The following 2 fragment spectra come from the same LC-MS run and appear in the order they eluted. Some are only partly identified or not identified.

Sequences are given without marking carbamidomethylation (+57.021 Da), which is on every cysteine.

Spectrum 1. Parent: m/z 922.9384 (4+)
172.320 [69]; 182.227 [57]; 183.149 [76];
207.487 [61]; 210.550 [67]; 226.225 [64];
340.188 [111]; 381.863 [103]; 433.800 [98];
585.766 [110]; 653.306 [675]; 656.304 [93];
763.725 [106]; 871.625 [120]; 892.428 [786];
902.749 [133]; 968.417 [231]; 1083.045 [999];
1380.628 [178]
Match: WTEHVPMSPLEGCPTVFQVICNLTPGYHQYK, weak
Neutral mass: 3687.724 Da
Peak labels: y7 at 892.428 | y11 at 1380.628 | y18++ at 1083.045 | b5 at 653.306 | b8 at 968.417 | internal PLE at 340.188

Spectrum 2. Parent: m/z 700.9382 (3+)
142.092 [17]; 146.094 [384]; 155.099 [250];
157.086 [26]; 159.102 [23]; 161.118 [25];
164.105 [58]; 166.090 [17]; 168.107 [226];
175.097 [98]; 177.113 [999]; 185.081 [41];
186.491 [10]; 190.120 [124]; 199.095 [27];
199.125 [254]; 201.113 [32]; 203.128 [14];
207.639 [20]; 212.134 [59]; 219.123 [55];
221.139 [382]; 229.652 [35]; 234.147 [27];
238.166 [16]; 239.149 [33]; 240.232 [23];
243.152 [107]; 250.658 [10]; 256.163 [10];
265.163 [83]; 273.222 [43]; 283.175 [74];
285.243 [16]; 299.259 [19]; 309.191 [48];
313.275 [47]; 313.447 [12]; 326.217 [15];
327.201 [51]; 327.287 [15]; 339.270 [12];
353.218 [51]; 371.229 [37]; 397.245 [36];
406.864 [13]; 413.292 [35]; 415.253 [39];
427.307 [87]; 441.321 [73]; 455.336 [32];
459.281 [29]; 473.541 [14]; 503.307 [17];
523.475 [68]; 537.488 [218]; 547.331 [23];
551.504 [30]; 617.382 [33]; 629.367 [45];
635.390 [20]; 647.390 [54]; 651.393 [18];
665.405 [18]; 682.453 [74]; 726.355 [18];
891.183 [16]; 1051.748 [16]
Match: no peptide assigned
Neutral mass: 2099.793 Da

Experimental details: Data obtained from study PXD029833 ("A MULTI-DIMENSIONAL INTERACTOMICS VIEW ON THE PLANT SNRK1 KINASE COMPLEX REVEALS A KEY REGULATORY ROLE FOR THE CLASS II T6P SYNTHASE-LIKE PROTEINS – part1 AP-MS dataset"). Species of origin: Arabidopsis thaliana. The study maps the protein interaction landscape of the plant SnRK1 kinase complex in Arabidopsis. This part holds affinity purification–mass spectrometry runs of GSrhino-tagged SnRK1 subunits and interactors, expressed in cell cultures or seedlings, with some experiments using DSP cross-linking or digitonin. Enzyme: trypsin.